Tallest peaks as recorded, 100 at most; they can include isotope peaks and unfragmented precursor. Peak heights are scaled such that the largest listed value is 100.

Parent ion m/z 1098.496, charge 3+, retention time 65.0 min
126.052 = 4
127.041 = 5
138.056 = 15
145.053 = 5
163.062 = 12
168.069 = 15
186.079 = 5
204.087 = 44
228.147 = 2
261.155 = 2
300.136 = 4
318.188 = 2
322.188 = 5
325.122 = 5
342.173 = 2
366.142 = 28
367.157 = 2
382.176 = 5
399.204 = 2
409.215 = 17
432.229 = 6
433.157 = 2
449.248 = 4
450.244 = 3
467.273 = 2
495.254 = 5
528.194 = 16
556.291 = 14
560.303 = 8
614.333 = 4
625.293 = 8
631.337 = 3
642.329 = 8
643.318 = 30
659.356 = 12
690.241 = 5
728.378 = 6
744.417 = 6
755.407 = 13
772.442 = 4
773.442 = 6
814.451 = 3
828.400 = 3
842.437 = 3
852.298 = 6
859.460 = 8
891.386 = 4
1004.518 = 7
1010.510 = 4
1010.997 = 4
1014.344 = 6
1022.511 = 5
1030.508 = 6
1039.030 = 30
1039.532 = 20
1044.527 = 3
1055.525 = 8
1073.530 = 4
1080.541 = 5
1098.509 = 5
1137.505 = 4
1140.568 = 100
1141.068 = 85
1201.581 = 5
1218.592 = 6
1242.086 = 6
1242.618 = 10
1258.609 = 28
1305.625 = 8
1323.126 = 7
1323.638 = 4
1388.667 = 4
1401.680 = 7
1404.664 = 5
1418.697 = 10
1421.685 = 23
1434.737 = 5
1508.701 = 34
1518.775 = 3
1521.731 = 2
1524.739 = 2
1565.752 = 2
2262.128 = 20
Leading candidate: FLGNQVLSYGQN[Glycan:HexNAc2Hex5]LSFSFR 0.90
Matched intensity: 64% | Bonds covered: 10 of 17 | Protein match: Laminin subunit gamma-1 (Lamc1, P02468) | Location: 563-580 | Species: Mus musculus | Neutral mass: 3292.466 Da
Assigned peaks:
138.056 → HexNAc fragment
186.079 → HexNAc-H2O
204.087 → HexNAc
261.155 → b2+
322.188 → y2+
366.142 → HexHexNAc
382.176 → internal-FSF
409.215 → y3+
432.229 → b4+
528.194 → Hex2HexNAc
556.291 → y4+
642.329 → b6-NH3+
643.318 → y5+
659.356 → b6+
755.407 → b7-NH3+
772.442 → b7+
828.400 → Y2+++
842.437 → b8-NH3+
859.460 → b8+
1004.518 → b9-H2O+
1022.511 → b9+
1039.030 → Y0++
1039.532 → Y0++ isotope
1055.525 → y9+
1140.568 → Y1++
1141.068 → Y1++ isotope
1201.581 → y10-NH3+
1218.592 → y10+
1242.086 → Y2++
1305.625 → y11+
1323.126 → Y3++
1323.638 → Y3++ isotope
1401.680 → y12-NH3+
1418.697 → y12+
1434.737 → b13+

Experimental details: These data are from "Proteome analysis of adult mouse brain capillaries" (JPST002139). The sample was obtained from Mus musculus. Brain capillary fractions isolated from single mouse brains and whole brain lysates; trypsin digestion with phase transfer surfactant; nanoLC on TripleTOF, information-dependent acquisition (IDA) and DIA/SWATH for quantification. Sample conditions: time: adult. The protease here was trypsin. Instrument for these spectra: TripleTOF 5600.